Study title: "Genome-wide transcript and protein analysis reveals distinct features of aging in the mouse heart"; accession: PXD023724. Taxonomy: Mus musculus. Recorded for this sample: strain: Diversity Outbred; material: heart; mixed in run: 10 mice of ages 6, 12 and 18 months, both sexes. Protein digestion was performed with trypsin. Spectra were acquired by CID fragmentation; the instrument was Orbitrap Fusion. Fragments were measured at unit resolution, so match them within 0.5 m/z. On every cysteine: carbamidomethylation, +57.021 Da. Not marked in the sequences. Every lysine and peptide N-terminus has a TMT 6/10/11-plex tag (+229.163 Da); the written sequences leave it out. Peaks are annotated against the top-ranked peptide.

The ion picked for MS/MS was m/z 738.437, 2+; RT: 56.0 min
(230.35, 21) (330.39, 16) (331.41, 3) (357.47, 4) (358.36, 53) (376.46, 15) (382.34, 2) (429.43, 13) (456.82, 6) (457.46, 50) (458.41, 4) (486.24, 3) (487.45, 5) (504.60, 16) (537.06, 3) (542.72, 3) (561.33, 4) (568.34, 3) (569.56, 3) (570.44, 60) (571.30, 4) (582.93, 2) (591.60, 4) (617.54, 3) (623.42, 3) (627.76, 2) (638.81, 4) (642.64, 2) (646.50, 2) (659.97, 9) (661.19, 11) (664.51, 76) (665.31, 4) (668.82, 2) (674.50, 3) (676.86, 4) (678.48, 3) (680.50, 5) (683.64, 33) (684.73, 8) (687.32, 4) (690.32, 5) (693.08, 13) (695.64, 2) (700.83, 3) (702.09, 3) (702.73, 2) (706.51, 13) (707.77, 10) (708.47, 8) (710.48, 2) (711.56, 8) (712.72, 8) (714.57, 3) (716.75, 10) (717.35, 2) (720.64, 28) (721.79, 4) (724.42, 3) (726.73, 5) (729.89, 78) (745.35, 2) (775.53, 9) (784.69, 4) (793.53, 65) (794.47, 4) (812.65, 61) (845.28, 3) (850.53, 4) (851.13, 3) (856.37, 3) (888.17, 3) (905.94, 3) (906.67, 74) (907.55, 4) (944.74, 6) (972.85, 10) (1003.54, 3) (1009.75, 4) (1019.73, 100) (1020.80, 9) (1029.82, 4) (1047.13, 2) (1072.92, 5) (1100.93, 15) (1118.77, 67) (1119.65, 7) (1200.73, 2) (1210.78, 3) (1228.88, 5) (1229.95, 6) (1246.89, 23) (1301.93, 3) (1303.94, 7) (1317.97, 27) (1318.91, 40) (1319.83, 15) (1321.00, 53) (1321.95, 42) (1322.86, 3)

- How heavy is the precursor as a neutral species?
  In daltons, 1474.859, from (m/z − 1.00728) × 2.

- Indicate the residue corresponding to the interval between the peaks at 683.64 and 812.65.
  A residue mass of 129.04, that of glutamate (E), matches the observed gap of 129.01.

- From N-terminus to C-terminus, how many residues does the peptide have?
  Its length is 8 residues.

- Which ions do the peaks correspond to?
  {"330.39": "a1", "358.36": "b1", "376.46": "y1", "429.43": "a2", "457.46": "b2", "458.41": "b2+i", "487.45": "y2-NH3", "504.60": "y2", "570.44": "b3", "571.30": "b3+i", "646.50": "y3-H2O", "664.51": "y3", "665.31": "y3+i", "683.64": "b4", "684.73": "b4+i", "729.89": "precursor-H2O^2", "775.53": "y4-H2O", "784.69": "a5", "793.53": "y4", "794.47": "y4+i", "812.65": "b5", "906.67": "y5", "907.55": "y5+i", "1019.73": "y6", "1020.80": "y6+i", "1100.93": "b7 or y7-H2O", "1118.77": "y7", "1119.65": "y7+i"}

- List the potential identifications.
  QVLLECQK
Certainty: 0.99

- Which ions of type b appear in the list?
  b1, b2, b3, b4 and b5.